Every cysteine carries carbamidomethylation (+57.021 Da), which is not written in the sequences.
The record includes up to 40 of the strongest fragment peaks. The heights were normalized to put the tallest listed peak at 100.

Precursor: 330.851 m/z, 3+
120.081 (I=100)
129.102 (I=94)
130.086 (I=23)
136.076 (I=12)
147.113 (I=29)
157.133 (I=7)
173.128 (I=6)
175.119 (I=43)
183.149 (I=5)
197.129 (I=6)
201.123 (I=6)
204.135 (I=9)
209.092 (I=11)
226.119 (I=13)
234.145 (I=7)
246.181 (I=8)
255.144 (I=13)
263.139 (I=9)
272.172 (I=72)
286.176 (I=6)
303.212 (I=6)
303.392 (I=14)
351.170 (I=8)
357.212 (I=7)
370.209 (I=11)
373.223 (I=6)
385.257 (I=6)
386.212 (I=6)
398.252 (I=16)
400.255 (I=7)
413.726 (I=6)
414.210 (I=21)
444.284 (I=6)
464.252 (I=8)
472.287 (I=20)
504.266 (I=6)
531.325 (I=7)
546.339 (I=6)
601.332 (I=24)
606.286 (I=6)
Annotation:
175.119: y1 +R
272.172: y2 +P
385.257: y3 +L
472.287: y4 +S
601.332: y5 +E
606.286: b5
255.144: y2-17
413.726: y7-17(2+)
173.128: internal SL-28
201.123: internal SL
120.081: imm. F
Matches: {"FNKESLPR": "99%"}
PTMs: none
Theoretical neutral mass: 989.5294 Da
Matched intensity: 45%
Backbone bonds with an ion: 5 of 7
Neutral mass: 989.531 Da

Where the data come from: Digested with trypsin. Fragmentation used: HCD.